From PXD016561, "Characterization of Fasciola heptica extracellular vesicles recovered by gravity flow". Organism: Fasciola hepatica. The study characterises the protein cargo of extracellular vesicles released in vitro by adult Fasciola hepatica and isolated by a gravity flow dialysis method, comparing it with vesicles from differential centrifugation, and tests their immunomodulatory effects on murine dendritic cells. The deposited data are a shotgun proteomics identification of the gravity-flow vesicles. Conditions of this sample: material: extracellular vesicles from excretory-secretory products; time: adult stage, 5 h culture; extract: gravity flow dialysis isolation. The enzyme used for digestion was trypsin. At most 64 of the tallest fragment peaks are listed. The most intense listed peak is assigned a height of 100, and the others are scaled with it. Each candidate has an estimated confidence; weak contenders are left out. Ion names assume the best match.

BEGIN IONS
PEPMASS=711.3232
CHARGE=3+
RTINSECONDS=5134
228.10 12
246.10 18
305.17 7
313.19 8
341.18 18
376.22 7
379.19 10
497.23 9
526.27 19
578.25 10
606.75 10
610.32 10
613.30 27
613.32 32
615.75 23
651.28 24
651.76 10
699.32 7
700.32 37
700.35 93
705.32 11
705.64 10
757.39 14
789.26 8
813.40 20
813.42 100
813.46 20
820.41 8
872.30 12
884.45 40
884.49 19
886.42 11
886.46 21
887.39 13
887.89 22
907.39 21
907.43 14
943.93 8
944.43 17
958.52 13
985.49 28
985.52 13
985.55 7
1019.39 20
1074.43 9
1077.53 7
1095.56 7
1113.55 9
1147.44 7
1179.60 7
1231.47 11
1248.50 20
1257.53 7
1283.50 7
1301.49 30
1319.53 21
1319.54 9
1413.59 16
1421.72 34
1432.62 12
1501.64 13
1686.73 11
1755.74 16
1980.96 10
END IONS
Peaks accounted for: 526.27 is y4; 613.30 is y5; 700.35 is y6; 813.42 is y7; 884.45 is y8; 985.52 is y9; 1113.55 is y10; 1686.73 is y14; 887.39 is y15^2; 943.93 is y16^2; 1019.39 is b9; 1147.44 is b10; 1248.50 is b11; 1319.54 is b12; 1432.62 is b13; 1095.56 is y10-H2O; 1755.74 is y15-H2O; 228.10 is b3-H2O; 341.18 is b4-H2O; 1231.47 is b11-NH3; 615.75 is b11-H2O^2; 651.76 is b12-NH3^2; 1501.64 is b14-H2O; 705.32 is precursor-H2O^3; 705.64 is precursor-NH3^3; 887.89 is y15^2 13C; 944.43 is y16^2 13C
Likeliest peptide: SGTISC[Carbamidomethyl]HEM[Oxidation]QTALSSFGFR
How sure: 99%
PTMs: carbamidomethylation on C6 and oxidation on M9
Chemical formula: C89H138N26O31S2
Theoretical neutral mass: 2130.9463 Da
Precursor error: +0.7 ppm
Share of listed intensity explained: 51%
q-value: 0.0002